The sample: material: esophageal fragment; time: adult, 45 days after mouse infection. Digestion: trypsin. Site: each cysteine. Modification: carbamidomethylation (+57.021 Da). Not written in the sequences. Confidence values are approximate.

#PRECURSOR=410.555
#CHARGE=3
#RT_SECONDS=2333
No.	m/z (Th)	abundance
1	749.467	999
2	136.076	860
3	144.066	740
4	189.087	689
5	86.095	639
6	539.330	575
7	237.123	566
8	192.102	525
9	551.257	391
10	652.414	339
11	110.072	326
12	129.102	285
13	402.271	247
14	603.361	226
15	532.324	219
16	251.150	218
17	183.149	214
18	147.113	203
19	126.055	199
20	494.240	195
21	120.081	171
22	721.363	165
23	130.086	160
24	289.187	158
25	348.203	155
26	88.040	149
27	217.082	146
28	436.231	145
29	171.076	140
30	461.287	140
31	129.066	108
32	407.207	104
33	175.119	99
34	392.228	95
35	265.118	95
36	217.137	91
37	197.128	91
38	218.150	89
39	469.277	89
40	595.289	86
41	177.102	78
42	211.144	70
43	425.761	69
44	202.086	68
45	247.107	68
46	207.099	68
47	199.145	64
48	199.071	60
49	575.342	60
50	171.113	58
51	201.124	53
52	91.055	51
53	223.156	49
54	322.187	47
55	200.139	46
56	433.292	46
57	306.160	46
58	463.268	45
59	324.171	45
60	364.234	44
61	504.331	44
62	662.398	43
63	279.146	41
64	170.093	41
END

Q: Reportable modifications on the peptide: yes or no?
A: No, none to report.

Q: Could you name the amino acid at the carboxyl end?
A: Lysine, written K.

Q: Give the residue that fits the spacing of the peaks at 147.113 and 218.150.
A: It works out to 71.037, which fits alanine (A) (residue mass 71.037).

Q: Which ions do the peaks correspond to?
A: {"y7": 749.467, "immonium Y": 136.076, "a2": 189.087, "immonium L/I": 86.095, "y5": 539.330, "int TY-CO": 237.123, "y6": 652.414, "immonium H": 110.072, "y1-H2O": 129.102, "y4": 402.271, "int PLHLAA": 603.361, "int PLHLA": 532.324, "int LH": 251.150, "int PL-CO": 183.149, "y1": 147.113, "y1-NH3": 130.086, "y3": 289.187, "int PLH": 348.203, "a1": 88.040, "b2": 217.082, "int PLHL": 461.287, "int TY": 265.118, "y2": 218.150, "int PL": 211.144, "y8 2+": 425.761, "int TY-H2O": 247.107, "b2-H2O": 199.071, "y2-NH3": 201.124, "int LH-CO": 223.156, "int HLA": 322.187, "y2-H2O": 200.139, "int LHL": 364.234}

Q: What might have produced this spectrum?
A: DTYTPLHLAAK
ID confidence: 0.99

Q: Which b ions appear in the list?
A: b2.

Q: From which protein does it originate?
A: Putative ankyrin 2,3/unc44 (A0A3Q0KP19), residues 515 to 525; number of other genes with the same peptide: 3.